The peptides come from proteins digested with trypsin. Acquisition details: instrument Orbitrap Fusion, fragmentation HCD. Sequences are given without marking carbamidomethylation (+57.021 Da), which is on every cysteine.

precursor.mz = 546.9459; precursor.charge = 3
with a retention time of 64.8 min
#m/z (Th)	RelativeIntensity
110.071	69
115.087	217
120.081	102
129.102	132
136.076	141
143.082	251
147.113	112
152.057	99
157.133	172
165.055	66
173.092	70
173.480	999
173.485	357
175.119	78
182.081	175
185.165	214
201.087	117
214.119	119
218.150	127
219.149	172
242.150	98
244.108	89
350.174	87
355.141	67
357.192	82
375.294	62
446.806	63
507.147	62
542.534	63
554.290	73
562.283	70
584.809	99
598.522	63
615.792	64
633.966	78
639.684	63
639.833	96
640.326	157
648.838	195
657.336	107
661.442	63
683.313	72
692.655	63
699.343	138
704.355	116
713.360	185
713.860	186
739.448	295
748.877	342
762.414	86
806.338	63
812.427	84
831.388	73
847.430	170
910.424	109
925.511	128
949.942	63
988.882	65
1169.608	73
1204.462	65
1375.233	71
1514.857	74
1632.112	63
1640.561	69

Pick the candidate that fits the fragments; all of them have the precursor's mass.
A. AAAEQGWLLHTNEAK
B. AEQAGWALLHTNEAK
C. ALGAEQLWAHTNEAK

Candidate A: AAAEQGWLLHTNEAK.

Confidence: 0.99
Ions assigned: {"110.07": "H immonium", "115.09": "a2", "129.10": "y1-H2O", "143.08": "b2", "147.11": "y1", "214.12": "b3", "218.15": "y2", "350.17": "y6++", "357.19": "int. GWL", "562.28": "y5", "584.81": "y10++", "639.83": "y11-H2O++", "640.33": "y11-NH3++", "648.84": "y11++", "699.34": "y6", "704.36": "y12-H2O++", "713.36": "y12++", "713.86": "y12++ isotope", "748.88": "y13++", "812.43": "y7", "925.51": "y8"}